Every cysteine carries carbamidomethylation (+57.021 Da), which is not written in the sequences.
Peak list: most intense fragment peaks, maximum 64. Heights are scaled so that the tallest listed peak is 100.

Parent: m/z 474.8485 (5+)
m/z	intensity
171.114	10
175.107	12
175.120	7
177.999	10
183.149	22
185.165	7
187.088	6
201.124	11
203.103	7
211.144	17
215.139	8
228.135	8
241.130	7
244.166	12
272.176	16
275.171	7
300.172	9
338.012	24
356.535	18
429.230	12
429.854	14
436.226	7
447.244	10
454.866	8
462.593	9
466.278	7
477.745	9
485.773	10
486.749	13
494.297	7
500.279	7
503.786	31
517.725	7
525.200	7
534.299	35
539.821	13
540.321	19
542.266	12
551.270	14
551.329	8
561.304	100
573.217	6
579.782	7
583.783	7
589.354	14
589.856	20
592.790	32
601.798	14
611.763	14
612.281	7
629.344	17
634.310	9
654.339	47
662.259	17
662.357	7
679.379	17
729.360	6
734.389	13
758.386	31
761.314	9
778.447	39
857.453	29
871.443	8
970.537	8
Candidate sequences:
1) TRLEAYHTQ[Deamidated]TTPLVEYYRK (0.98)
Molecular formula: C107H164N28O33 | Backbone bonds with an ion: 12 of 18 | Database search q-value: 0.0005 | Protein: Adenylate kinase 2, mitochondrial (Ak2, Q9WTP6) | Residues: 185-203
Explained peaks: 534.299 is y8^2 | 592.790 is b10-18^2 | 758.386 is y5 | 857.453 is y6 | 356.535 is y8^3 | 629.344 is y4 | 601.798 is b10^2 | 551.270 is b9^2 | 734.389 is b6 | 486.749 is b8^2 | 542.266 is b9-18^2 | 429.230 is y6^2 | 485.773 is y7^2 | 477.745 is b8-18^2 | 970.537 is y7 | 871.443 is b7 | 612.281 is EYYR internal | 466.278 is y3 | 436.226 is b7^2 | 500.279 is b4 | 241.130 is b2-17

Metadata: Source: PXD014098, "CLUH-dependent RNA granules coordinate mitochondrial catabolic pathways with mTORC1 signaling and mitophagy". Species of origin: Mus musculus. Sample conditions: material: primary hepatocytes; genotype: liver-specific Cluh knockout. Digestion protease: trypsin. The fragmentation method was HCD, and the measurements were made on Q Exactive.